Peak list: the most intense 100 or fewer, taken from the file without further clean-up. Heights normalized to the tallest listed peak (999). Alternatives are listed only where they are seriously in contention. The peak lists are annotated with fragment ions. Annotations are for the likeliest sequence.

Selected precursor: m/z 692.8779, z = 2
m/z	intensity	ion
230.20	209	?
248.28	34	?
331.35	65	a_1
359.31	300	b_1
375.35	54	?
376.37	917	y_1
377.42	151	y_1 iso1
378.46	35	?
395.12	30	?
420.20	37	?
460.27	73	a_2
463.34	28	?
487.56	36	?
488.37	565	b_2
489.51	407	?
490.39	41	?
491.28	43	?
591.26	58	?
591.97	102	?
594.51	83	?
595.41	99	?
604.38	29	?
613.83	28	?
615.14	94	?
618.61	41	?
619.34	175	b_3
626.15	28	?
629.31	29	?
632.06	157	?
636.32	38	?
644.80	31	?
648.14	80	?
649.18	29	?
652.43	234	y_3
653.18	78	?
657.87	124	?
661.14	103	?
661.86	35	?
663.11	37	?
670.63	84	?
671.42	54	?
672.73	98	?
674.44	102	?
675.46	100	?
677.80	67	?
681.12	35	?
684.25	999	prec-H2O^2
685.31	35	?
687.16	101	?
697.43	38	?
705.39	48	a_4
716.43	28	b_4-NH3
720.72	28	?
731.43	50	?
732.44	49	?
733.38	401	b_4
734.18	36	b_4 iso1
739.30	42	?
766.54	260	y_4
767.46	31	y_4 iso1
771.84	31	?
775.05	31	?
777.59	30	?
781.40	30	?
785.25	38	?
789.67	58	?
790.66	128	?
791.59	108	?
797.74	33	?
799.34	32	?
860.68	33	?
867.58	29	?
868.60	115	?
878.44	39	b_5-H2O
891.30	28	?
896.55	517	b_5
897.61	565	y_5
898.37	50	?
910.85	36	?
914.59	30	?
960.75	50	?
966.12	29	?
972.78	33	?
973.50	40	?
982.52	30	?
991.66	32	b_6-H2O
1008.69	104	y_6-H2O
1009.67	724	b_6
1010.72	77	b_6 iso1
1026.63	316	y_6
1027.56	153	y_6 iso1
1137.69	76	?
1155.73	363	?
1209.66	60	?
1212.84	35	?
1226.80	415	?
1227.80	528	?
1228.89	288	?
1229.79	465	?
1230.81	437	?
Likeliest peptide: [TMT6plex]-EEMNYIK[TMT6plex], 99%
Modified residues: a TMT 6/10/11-plex tag on the N-terminus and a TMT 6/10/11-plex tag on K7
Elemental formula: C56[13C]8H103N11[15N]2O18S
Calculated monoisotopic mass: 1383.7474 Da
Matched intensity: 50%
Backbone bonds with an ion: 6 of 6
From protein: Myocardial zonula adherens protein (Myzap, Q3UIJ9)
Position in protein: 99-105

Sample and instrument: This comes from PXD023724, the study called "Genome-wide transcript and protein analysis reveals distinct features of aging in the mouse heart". Sample from Mus musculus. The sample: strain: Diversity Outbred; material: heart; mixed in run: 10 mice of ages 6, 12 and 18 months, both sexes. Proteins were proteolysed with trypsin. Instrument = Orbitrap Fusion; fragmentation = CID. MS2 resolution: low (0.5 m/z tolerance).